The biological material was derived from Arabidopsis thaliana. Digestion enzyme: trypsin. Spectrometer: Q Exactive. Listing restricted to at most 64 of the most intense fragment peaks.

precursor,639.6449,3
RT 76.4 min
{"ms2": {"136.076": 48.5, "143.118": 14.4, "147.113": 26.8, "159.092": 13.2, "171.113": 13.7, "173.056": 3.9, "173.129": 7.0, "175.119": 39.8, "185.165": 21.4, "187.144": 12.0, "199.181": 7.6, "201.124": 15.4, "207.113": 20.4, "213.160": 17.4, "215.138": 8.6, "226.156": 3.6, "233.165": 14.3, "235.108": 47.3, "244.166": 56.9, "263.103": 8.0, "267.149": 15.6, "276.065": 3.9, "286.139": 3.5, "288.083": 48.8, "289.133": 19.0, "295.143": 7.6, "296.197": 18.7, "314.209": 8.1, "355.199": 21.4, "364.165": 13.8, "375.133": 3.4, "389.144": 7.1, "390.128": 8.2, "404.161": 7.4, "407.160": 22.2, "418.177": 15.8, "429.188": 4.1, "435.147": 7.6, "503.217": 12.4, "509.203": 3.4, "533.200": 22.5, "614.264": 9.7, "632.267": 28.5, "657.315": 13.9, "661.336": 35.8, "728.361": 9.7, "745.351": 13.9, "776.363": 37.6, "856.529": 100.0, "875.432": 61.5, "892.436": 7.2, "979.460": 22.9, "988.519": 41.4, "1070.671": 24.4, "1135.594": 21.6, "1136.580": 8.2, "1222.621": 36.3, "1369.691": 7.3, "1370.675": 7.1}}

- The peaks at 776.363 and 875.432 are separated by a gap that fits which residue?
  For a gap of 99.069, the match is valine (V), with residue mass 99.068.

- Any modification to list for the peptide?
  Yes. Reportable: carbamidomethylation on C12.

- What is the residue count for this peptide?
  It has 16 residues.

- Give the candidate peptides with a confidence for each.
  IGDDFFSFIVDC[+57.0215]KEPK
Confidence: 90%

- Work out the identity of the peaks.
  147.113 (y1), 244.166 (y2), 661.336 (y5), 776.363 (y6), 875.432 (y7), 988.519 (y8), 1135.594 (y9), 1222.621 (y10), 1369.691 (y11), 171.113 (b2), 286.139 (b3), 226.156 (y2-H2O), 355.199 (y3-H2O), 143.118 (a2), 288.083 (internal GDD), 375.133 (internal VDC[+57.0215]), 404.161 (internal DC[+57.0215]K), 418.177 (internal C[+57.0215]KE), 533.200 (internal DC[+57.0215]KE)

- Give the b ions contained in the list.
  b2 and b3.

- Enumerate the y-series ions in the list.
  y1, y2, y5, y6, y7, y8, y9, y10 and y11.

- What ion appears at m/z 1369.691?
  mz=1369.691; ion=y11; description=the last 11 residues (FSFIVDCKEPK), charge 1+

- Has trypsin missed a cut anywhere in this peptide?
  The peptide has 1, after K13.